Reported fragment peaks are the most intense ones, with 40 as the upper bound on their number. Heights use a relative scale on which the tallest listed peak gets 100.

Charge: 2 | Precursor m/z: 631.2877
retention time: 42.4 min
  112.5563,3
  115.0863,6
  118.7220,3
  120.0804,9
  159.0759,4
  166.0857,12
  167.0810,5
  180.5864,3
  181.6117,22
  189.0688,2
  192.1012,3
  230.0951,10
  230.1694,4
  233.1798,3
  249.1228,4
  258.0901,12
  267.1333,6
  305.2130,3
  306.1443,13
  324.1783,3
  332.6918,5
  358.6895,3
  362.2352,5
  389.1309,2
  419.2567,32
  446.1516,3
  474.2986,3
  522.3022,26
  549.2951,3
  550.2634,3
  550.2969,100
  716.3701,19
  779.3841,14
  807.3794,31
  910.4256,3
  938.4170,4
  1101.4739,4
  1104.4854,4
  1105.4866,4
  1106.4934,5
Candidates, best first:
1. (tmtpro)-GGMPC(cam)MGTF (near certain)
Molecular formula: C47[13C]7H85N11[15N]2O15S3 | Calculated monoisotopic mass: 1260.5626 Da | Precursor error: -1.4 ppm | Share of listed intensity explained: 74% | Protein: Kinesin-like protein KIF1A (KIF1A, Q12756)
What each peak is:
  112.5563,3 unknown
  115.0863,6 unknown
  118.7220,3 unknown
  120.0804,9 Imm-F
  159.0759,4 int(GT)
  166.0857,12 y1
  167.0810,5 unknown
  180.5864,3 unknown
  181.6117,22 unknown
  189.0688,2 int(GM)
  192.1012,3 unknown
  230.0951,10 int(PC(cam)-CO)
  230.1694,4 unknown
  233.1798,3 unknown
  249.1228,4 y2-H2O
  258.0901,12 int(PC(cam))
  267.1333,6 y2
  305.2130,3 tag ion
  306.1443,13 y3-H2O
  324.1783,3 unknown
  332.6918,5 unknown
  358.6895,3 unknown
  362.2352,5 b1
  389.1309,2 int(MPC(cam))
  419.2567,32 b2
  446.1516,3 int(GMPC(cam))
  474.2986,3 unknown
  522.3022,26 a3
  549.2951,3 unknown
  550.2634,3 unknown
  550.2969,100 b3
  716.3701,19 unknown
  779.3841,14 a5
  807.3794,31 b5
  910.4256,3 a6
  938.4170,4 b6
  1101.4739,4 unknown
  1104.4854,4 unknown
  1105.4866,4 unknown
  1106.4934,5 unknown

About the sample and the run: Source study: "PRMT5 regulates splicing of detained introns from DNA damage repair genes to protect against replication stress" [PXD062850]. The sample was taken from Homo sapiens. Recorded for this sample: material: Merkel cell carcinoma cells. Cleavage enzyme: trypsin. The instrument in this experiment was Orbitrap Eclipse; ions were fragmented by HCD.